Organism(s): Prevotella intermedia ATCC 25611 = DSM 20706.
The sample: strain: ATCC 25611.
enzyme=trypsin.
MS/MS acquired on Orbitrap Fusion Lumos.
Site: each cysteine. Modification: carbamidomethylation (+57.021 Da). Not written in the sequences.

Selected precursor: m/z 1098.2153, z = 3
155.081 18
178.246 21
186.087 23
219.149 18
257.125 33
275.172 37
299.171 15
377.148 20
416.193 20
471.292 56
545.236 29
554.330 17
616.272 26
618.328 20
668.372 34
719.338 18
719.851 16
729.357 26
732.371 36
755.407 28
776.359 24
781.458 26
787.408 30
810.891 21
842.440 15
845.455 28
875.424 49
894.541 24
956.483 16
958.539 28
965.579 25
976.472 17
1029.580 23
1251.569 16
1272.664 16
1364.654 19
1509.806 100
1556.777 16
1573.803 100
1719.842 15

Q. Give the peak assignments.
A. 275.172 y3, 471.292 y5, 618.328 y6, 732.371 y7, 845.455 y8, 958.539 y9, 1029.580 y10, 1272.664 y12, 1573.803 y15, 787.408 y15²⁺, 719.338 b6, 776.359 b7, 875.424 b8, 976.472 b9, 1251.569 b11, 1364.654 b12, 810.891 b15²⁺, 1719.842 b16, 554.330 y6-CH4SO, 668.372 y7-CH4SO, 781.458 y8-CH4SO, 894.541 y9-CH4SO, 965.579 y10-CH4SO, 1509.806 y15-CH4SO, 1556.777 y15-NH3, 755.407 y15-CH4SO²⁺, 956.483 y19-NH3²⁺, 219.149 a2, 155.081 internal-PG, 186.087 internal-GQ, 257.125 internal-GQA, 299.171 internal-QIG, 377.148 internal-TM[Oxidation]Q, 416.193 internal-PGFN, 545.236 internal-PGFNE, 616.272 internal-PGFNEA

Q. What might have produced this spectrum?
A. VFDKNDGVTM[Oxidation]QIGQAVPGFNEALLNM[Oxidation]PVGAK
Est. probability: 99%

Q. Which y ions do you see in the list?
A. y3, y5, y6, y7, y8, y9, y10, y12 and y15.

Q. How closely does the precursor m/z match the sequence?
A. Calculated m/z: 1098.2162; error: -0.8 ppm.

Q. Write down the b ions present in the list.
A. b6, b7, b8, b9, b11, b12, b15 and b16.